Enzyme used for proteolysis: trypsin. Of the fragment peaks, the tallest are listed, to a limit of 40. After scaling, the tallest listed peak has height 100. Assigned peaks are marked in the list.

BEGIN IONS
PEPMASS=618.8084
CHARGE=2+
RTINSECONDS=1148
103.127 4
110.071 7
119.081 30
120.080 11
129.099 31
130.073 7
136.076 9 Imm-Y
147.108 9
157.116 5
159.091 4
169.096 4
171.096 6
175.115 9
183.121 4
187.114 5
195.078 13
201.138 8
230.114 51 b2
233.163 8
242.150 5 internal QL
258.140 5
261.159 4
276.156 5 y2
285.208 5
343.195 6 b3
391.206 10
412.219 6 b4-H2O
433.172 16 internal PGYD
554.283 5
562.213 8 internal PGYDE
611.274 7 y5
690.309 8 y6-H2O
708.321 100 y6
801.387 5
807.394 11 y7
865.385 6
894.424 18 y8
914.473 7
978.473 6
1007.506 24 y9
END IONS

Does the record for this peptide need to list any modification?
No reportable modification.

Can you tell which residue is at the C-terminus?
K, that is, lysine.

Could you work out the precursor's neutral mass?
It is 1235.602 Da, since (m/z − 1.00728) × 2 gives that value.

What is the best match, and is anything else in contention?
1) TQLSVPGYDEK (near certain)

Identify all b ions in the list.
b2 and b3.

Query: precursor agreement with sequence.
Calculated m/z 618.8090 implies an error of -0.9 ppm.